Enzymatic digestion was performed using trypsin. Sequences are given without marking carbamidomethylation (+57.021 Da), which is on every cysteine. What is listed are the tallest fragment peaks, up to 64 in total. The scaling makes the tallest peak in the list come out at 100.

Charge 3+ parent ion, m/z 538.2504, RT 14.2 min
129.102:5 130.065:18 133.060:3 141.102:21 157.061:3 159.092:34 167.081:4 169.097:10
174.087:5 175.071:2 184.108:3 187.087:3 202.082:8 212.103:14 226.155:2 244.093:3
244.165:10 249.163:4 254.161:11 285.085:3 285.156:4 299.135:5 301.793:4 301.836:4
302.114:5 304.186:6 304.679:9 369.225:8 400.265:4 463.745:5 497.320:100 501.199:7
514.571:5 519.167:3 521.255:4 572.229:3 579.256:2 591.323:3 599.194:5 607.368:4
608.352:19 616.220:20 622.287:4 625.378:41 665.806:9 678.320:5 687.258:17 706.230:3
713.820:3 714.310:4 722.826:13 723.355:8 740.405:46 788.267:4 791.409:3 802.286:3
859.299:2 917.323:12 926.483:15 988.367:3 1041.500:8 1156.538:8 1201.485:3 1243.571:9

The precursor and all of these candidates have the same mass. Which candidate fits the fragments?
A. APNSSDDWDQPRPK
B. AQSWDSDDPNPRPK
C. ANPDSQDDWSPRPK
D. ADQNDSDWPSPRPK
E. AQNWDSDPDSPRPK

APNSSDDWDQPRPK, labeled A.

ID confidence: near certain
Fragment annotation:
mz,ion
129.10,y1-18
141.10,a2
157.06,int(SS-18)
159.09,W immonium
169.10,b2
174.09,int(NS-28)
175.07,int(SS)
184.11,int(PN-28)
202.08,int(NS)
212.10,int(PN)
226.16,y2-18
244.09,int(DQ)
244.17,y2
249.16,y4^2
254.16,int(PR)
299.14,int(PNS)
302.11,int(DW)
304.68,y5-17^2
400.27,y3
463.75,y7^2
497.32,y4
514.57,y13^3
521.26,y8^2
572.23,b6
608.35,y5-17
616.22,int(PNSSDD)
622.29,y10^2
625.38,y5
665.81,y11^2
687.26,b7
713.82,y12-18^2
714.31,y12-17^2
722.83,y12^2
740.41,y6
926.48,y7
988.37,b9
1156.54,y9
1243.57,y10
Probably mixed in: VGQIVQEM(ox)R/2 at m/z 538.28, with b3 285.16, y4 579.26, y5 678.32, y6 791.41